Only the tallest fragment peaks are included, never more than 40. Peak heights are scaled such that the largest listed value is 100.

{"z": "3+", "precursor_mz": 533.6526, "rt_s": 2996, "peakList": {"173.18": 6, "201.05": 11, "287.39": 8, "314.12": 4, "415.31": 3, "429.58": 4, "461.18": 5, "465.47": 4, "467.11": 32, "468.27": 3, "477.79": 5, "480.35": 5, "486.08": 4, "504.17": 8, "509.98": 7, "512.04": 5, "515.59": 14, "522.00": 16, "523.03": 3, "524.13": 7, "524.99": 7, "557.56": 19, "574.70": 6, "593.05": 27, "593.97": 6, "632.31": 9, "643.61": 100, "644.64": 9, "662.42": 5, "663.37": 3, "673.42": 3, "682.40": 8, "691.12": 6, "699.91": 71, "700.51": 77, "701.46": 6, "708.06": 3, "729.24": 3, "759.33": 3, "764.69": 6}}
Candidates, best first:
1) AEITAALVKELRER | 99%
Mods: none
Calculated mass: 1597.9152 Da
Mass error: +13.0 ppm
Share of listed intensity explained: 56%
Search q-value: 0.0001
Precursor neutral mass: 1597.936 Da
Order not fixed by the main ion series: V8-R14
Fragment matches: 465.47: y7²⁺; 522.00: y8²⁺; 557.56: y9²⁺; 593.05: y10²⁺; 643.61: y11²⁺; 699.91: y12²⁺; 467.11: y12³⁺; 764.69: y13²⁺; 201.05: b2; 314.12: b3; 415.31: b4; 173.18: a2

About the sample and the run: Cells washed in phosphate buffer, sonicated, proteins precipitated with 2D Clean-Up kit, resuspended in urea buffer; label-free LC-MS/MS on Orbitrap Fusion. Protease used: trypsin. Instrument = Orbitrap Fusion; fragmentation = CID. Expect fragment mass errors of up to 0.5 m/z.